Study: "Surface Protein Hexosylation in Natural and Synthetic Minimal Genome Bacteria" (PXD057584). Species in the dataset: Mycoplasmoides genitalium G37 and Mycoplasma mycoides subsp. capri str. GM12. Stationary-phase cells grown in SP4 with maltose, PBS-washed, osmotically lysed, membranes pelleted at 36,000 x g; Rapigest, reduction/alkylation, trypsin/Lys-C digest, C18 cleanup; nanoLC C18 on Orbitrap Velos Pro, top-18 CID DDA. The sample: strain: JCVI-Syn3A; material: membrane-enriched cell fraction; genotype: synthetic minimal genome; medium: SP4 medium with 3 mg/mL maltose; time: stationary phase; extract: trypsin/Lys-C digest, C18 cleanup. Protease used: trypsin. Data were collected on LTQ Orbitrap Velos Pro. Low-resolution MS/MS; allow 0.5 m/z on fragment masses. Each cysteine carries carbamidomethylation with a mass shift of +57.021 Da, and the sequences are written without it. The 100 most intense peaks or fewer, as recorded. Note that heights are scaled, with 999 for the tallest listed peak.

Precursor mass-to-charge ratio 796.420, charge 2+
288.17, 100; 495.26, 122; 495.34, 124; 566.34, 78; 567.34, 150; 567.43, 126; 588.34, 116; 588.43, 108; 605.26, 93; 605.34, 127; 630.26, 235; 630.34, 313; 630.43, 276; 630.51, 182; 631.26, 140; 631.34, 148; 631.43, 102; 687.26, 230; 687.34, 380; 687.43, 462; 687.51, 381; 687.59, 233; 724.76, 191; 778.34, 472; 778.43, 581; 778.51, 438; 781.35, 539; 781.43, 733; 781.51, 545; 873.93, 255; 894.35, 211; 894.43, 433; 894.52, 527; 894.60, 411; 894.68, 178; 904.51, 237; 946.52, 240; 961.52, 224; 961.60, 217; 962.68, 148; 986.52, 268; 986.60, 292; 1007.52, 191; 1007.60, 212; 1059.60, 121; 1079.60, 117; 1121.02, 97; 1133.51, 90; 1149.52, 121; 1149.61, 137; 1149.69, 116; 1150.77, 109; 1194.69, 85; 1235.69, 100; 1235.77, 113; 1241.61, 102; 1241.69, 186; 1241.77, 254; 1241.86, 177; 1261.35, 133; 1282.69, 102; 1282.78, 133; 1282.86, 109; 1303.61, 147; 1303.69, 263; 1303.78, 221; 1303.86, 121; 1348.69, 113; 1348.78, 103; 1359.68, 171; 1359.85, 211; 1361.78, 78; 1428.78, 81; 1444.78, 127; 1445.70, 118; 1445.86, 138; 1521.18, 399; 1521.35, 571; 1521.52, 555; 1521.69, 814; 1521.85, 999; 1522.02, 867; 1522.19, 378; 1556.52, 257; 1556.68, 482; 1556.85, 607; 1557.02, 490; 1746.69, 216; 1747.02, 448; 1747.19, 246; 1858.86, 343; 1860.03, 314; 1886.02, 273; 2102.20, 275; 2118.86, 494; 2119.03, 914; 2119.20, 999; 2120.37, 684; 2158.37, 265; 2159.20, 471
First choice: ENLDLLISQANAYK (probable)
PTMs: none
Molecular formula: C70H114N18O24
Theoretical neutral mass: 1590.8253 Da
Intensity explained: 10%
Bonds covered: 9 of 13
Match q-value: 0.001
Protein: DNA-directed DNA polymerase (dnaE, A0AAE2EIW8)
Observed mass: 1590.825 Da
Termini: one end was not made by the enzyme
Order not shown by the fragments: E1-N2, D4-L5, S8-Q9, N11-A12
Explained peaks: y7 at 781.43; y8 at 894.52; y9 at 1007.60; b5-H2O at 567.34; b13 at 1445.86; b12 at 1282.78; y13-H2O at 1444.78; y4 at 495.34; b10-H2O at 1079.60; y11 at 1235.77; y12 at 1348.69; b11-NH3 at 1194.69; b13-NH3 at 1428.78; y5 at 566.34